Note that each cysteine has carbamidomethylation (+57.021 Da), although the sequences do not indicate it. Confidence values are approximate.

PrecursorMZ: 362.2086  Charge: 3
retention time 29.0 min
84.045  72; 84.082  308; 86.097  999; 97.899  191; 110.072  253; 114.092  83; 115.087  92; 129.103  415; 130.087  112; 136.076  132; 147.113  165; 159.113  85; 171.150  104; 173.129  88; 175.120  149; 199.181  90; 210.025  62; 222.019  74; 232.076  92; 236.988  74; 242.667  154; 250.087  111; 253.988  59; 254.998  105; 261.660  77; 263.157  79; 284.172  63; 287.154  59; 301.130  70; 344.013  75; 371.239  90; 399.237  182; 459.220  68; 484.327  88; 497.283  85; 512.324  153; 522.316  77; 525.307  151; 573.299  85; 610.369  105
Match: IRELPQNSK [90%]
PTMs: none | Elemental formula: C46H81N15O15 | Mass error: +0.3 ppm | Explained intensity: 50% | Bonds covered: 3 of 8 | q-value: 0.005 | Observed mass: 1083.604 Da
Peak assignments: y(1) +K at 147.113; y(5) at 573.299; y(5)^2 at 287.154; b(3) +IRE at 399.237; b(4) +L at 512.324; y(1)-H2O at 129.103; y(1)-NH3 at 130.087; y(4)-NH3 at 459.220; a(3) at 371.239; a(4) at 484.327; imm(E-H2O) at 84.045; imm(K-NH3) at 84.082; imm(L/I) at 86.097

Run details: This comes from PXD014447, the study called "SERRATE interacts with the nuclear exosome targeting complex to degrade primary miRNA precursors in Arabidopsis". Derived from Arabidopsis thaliana. The digestion used trypsin. Source instrument: Q Exactive.